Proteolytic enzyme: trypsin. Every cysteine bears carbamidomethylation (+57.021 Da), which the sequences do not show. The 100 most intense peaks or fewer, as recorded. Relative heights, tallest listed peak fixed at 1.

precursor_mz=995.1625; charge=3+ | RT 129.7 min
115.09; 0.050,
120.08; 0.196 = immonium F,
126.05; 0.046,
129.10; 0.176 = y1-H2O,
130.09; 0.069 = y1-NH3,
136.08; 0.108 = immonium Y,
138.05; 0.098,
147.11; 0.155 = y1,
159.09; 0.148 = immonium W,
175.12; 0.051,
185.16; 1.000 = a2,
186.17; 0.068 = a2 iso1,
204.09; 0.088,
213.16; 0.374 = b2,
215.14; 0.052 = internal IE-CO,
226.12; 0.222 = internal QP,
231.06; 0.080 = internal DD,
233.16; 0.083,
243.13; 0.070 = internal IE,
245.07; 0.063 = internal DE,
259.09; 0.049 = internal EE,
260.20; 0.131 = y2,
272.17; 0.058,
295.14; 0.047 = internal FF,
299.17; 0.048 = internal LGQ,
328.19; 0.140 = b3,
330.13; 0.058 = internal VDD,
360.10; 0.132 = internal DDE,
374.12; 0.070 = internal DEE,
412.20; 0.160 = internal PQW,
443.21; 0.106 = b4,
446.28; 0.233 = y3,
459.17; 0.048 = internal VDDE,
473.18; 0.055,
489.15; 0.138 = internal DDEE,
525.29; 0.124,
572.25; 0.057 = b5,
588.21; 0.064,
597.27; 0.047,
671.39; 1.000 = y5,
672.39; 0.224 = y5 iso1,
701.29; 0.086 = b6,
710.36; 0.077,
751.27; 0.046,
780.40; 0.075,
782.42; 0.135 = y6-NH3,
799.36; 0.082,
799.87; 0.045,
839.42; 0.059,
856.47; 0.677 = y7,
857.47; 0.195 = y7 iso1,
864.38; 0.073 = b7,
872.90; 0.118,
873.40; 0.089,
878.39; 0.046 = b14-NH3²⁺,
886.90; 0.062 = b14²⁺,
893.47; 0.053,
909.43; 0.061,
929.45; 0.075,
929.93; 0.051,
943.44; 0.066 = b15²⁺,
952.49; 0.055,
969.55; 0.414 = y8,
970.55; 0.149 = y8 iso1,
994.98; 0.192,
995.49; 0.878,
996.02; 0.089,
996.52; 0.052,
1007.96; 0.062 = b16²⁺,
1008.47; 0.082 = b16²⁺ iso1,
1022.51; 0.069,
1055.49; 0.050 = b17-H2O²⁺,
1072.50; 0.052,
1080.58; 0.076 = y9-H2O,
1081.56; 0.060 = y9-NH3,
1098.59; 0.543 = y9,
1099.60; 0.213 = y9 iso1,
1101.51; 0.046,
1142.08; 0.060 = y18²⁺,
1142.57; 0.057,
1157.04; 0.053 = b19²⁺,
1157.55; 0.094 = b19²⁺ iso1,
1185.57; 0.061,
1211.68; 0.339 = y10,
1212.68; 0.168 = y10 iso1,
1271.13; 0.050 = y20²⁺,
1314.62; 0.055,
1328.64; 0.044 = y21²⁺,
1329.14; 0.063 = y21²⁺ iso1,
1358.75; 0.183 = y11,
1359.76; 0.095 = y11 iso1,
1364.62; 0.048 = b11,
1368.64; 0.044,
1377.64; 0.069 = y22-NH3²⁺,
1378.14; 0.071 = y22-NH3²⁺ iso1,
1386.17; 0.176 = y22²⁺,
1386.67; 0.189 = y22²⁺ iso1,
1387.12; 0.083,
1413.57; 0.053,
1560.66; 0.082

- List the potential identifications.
  IVDDEEYEKKDNFFIELGQPQWLK
Confidence: 0.99
Close rivals: none

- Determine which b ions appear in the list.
  b2, b3, b4, b5, b6, b7, b11, b14, b15, b16 and b19.